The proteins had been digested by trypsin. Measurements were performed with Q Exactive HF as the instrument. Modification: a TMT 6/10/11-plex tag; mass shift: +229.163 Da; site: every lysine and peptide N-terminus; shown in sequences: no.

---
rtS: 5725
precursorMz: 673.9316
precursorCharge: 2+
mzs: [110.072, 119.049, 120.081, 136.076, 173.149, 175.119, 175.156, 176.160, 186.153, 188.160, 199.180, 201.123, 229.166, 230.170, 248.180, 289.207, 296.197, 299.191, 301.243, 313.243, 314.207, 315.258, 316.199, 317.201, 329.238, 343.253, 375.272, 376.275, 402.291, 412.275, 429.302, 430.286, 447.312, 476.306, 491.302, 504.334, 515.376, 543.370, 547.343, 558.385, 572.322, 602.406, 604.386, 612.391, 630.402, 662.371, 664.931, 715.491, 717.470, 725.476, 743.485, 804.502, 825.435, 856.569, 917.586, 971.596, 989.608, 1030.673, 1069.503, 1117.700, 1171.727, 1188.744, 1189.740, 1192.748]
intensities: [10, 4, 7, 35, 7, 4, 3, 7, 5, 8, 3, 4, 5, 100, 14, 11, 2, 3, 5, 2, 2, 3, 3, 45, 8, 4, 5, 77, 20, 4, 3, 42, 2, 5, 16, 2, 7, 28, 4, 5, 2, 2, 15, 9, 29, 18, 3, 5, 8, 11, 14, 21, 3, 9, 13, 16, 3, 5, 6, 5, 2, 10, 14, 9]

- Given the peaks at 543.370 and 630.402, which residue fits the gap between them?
  With a residue mass of 87.032, serine (S) matches the gap of 87.032.

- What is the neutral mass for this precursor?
  1345.849 Da, the result of (m/z minus 1.00728) times 2.

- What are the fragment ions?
  376.275	y1 +K
491.302	y2 +D
604.386	y3 +L
717.470	y4 +L
804.502	y5 +S
917.586	y6 +I
1030.673	y7 +I
317.201	b1 +S
430.286	b2 +I
543.370	b3 +I
630.402	b4 +S
743.485	b5 +L
856.569	b6 +L
971.596	b7 +D
412.275	b2-18
612.391	b4-18
725.476	b5-18
289.207	a1
402.291	a2
515.376	a3
602.406	a4
715.491	a5
664.931	prec-18(2+)
201.123	int. IS
296.197	int. IIS-18
314.207	int. IIS
230.170	tag ion

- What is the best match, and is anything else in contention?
  SIISLLDK [secure]

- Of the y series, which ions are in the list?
  y1, y2, y3, y4, y5, y6 and y7.